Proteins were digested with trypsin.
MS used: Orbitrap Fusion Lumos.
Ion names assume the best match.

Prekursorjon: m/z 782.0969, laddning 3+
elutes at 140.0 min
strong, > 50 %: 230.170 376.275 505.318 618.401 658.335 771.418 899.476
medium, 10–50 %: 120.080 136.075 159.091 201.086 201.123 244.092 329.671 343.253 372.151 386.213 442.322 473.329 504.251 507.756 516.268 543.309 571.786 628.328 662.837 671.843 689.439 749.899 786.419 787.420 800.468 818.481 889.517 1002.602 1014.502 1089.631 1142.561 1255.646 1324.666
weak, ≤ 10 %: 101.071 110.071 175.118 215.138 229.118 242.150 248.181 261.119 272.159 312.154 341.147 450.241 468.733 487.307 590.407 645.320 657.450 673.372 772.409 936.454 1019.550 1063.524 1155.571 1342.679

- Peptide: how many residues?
  17 residues in total.

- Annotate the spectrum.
  y1 +K[TMT6plex]: 376.275
y2 +E: 505.318
y3 +L: 618.401
y4 +A: 689.439
y5 +E: 818.481
y6 +A: 889.517
y7 +L: 1002.602
y8 +S: 1089.631
b3 +[TMT6plex]-GQQ: 543.309
b4 +D: 658.335
b5 +I: 771.418
b6 +Q: 899.476
b7 +D: 1014.502
b8 +Q: 1142.561
b9 +L: 1255.646
b10 +S: 1342.679
y2-H2O: 487.307
y5-H2O: 800.468
b10-H2O: 1324.666
int. AE: 201.086
int. LS: 201.123
int. DI: 229.118
int. IQ: 242.150
int. QD: 244.092
int. SLA: 272.159
int. QQD: 372.151
imm. Q: 101.071
cleaved tag: 230.170

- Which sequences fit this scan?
  [TMT6plex]-GQQDIQDQLSLAEALEK[TMT6plex]
Assignment confidence: 99%

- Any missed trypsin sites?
  Count: 0.

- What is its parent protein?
  Interferon-induced GTP-binding protein Mx1 (MX1, A0ABI7XYM1), residues 280 to 296.

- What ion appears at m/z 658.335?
  Ion b4 is the peak at m/z 658.335: the first 4 residues (GQQD), charge 1+.

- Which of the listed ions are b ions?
  b3, b4, b5, b6, b7, b8, b9 and b10.